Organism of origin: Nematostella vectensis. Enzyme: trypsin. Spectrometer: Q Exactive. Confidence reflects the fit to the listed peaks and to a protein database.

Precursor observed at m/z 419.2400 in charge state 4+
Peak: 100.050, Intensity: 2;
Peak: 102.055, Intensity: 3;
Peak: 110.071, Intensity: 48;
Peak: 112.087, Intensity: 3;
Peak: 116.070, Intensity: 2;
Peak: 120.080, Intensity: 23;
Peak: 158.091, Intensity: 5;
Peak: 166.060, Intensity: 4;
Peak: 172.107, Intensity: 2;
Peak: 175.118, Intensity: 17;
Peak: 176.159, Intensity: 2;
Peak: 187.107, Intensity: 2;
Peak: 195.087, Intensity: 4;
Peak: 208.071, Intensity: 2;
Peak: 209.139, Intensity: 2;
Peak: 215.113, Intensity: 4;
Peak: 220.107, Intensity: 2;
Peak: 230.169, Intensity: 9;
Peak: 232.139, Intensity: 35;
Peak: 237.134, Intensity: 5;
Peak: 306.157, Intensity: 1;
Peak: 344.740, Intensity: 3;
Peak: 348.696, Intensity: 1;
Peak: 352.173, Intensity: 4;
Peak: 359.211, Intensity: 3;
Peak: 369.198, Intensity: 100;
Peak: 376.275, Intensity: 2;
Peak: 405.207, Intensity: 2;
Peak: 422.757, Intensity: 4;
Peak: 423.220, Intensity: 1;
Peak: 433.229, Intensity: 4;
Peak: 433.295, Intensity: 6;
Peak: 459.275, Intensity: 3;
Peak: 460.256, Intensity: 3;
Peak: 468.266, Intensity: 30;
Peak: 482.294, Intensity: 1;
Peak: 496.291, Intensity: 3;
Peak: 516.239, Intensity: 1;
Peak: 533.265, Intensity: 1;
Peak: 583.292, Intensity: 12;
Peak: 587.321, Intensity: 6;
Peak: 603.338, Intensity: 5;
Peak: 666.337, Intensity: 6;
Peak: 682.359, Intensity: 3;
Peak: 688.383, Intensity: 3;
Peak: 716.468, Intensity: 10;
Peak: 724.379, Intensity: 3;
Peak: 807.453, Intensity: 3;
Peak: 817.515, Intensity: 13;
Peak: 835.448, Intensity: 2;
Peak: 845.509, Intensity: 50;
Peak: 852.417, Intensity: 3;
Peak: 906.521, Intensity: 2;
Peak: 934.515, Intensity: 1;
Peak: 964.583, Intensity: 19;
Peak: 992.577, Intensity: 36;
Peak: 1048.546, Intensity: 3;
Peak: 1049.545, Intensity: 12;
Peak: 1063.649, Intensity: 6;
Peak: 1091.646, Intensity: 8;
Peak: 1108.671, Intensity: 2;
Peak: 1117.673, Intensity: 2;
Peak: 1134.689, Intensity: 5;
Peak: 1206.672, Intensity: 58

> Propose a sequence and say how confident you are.
[+229.1629]-EK[+229.1629]EFVDVHGR
ID confidence: confident

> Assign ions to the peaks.
immonium E at 102.055, immonium H at 110.071, immonium R-NH3 at 112.087, immonium F at 120.080, y1-NH3 at 158.091, y1 at 175.118, internal HG at 195.087, internal VH-CO at 209.139, y2-NH3 at 215.113, tag ion at 230.169, y2 at 232.139, internal VH at 237.134, y3-NH3 at 352.173, b1 at 359.211, y3 at 369.198, y4 at 468.266, y5 at 583.292, y6 at 682.359, b2 at 716.468, a3 at 817.515, b3 at 845.509, a4 at 964.583, b4 at 992.577, a5 at 1063.649, b5 at 1091.646, b6 at 1206.672

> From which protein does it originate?
Calponin-homology (CH) domain-containing protein (NEMVEDRAFT_v1g211305, A7SF38), residues 2658 to 2667.

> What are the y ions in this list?
y1, y2, y3, y4, y5 and y6.

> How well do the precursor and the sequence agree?
The calculated value is m/z 419.2398, and the resulting error is +0.4 ppm.

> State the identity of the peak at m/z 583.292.
m/z 583.292, ion y5, the last 5 residues (DVHGR), charge 1+.